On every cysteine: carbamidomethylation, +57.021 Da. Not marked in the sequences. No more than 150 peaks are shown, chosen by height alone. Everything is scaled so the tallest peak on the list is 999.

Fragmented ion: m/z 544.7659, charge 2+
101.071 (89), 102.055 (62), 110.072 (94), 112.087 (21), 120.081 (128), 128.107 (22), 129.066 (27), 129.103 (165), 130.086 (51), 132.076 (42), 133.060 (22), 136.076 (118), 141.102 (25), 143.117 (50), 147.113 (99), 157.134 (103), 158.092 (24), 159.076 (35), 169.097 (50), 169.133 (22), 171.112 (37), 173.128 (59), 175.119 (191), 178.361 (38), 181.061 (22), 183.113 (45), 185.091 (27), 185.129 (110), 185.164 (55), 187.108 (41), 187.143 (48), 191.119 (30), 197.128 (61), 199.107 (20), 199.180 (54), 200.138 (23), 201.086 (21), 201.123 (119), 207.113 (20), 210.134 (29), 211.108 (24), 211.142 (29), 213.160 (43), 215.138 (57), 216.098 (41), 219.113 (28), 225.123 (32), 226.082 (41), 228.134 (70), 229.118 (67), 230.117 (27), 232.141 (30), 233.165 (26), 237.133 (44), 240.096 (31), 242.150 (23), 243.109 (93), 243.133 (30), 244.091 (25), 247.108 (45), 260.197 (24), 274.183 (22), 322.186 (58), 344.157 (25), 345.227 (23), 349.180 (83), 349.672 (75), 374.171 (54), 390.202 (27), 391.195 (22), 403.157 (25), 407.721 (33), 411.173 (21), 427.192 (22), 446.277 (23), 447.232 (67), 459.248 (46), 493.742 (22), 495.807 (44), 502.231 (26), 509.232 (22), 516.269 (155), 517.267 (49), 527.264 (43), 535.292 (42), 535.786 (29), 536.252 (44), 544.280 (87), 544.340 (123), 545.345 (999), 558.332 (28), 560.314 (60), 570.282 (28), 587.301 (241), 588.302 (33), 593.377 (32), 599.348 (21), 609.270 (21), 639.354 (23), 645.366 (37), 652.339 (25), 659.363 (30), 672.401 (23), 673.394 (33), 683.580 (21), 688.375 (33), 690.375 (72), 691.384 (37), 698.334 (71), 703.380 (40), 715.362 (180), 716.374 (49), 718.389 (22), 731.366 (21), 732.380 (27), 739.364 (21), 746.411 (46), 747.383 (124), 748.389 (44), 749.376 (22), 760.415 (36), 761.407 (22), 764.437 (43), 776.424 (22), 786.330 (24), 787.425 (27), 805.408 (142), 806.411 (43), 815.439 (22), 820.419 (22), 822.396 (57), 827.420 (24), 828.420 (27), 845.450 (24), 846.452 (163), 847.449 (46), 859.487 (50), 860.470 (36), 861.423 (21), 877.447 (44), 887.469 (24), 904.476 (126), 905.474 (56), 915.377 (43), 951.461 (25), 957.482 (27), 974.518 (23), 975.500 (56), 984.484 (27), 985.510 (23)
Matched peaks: 175.119 -> y1 +R; 322.186 -> y2 +F; 459.248 -> y3 +H; 516.269 -> y4 +G; 587.301 -> y5 +A; 715.362 -> y6 +Q; 407.721 -> y7^2 +V; 374.171 -> b3 +(pyro)-QYV; 502.231 -> b4 +Q; 158.092 -> y1-NH3; 570.282 -> y5-NH3; 698.334 -> y6-NH3; 349.672 -> y6-NH3^2; 247.108 -> a2; 536.252 -> prec-NH3^2; 101.071 -> immonium Q; 110.072 -> immonium H; 112.087 -> immonium R-NH3; 120.081 -> immonium F; 136.076 -> immonium Y; 517.267 -> y4 M+1; 588.302 -> y5 M+1
Sequences that fit:
1. (pyro)-QYVQAGHFR | very strong
Molecular formula: C50H69N15O13; Mass error: -2.5 ppm; Intensity explained: 22%; Bond coverage: 7 of 8; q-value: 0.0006; Protein: Sigma-54 dependent response regulator (VC_2135, Q9KQ67); Protein positions: 277-285; Protein's organism: Vibrio cholerae; Measured neutral mass: 1087.517 Da

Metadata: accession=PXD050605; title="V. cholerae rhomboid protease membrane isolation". The analysed material came from Vibrio cholerae O1 biovar El Tor str. N16961. Sample details: strain: N16961; material: membrane fraction; fraction: gel band 10. The proteins underwent trypsin digestion. Instrument | Orbitrap Fusion Lumos.